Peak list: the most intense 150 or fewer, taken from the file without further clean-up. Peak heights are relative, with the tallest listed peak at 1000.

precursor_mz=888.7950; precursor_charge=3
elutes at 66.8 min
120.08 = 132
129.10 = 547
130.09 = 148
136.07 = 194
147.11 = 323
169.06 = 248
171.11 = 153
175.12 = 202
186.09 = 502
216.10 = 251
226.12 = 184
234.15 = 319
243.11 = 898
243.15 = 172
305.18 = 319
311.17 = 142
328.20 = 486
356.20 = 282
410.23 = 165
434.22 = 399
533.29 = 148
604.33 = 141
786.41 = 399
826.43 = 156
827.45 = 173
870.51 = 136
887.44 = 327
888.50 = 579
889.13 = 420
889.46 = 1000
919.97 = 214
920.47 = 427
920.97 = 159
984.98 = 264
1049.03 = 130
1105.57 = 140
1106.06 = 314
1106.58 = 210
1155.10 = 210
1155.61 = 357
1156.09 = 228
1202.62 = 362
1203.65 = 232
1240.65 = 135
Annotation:
  147.11 y1
  234.15 y2
  305.18 y3
  434.22 y4
  533.29 y5
  604.33 y6
  919.97 y17^2
  1105.57 y20^2
  1155.10 y21^2
  186.09 b2
  243.11 b3
  356.20 b4
  826.43 b8
  129.10 y1-H2O
  130.09 y1-NH3
  1202.62 y22-H2O^2
  169.06 b2-NH3
  328.20 a4
  171.11 int. GI
  243.15 int. NK
  120.08 imm F
  920.47 y17^2 isotope
  920.97 y17^2 2nd isotope
  1106.06 y20^2 isotope
  1155.61 y21^2 isotope
Matches: {"GQGIVNKEPSVIGRPDFEHAVEASK": "90%"}
Mods: none
Elemental formula: C116H186N34O38
Matched intensity: 58%
Cleavages seen: 11 of 24
Neutral mass: 2663.363 Da
Order not shown by the fragments: G1-Q2, N6-E8, P9-H19

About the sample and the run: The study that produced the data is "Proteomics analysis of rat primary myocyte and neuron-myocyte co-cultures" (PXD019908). Organism(s): Rattus norvegicus. Proteolysis: trypsin. Note that the instrument was Q Exactive.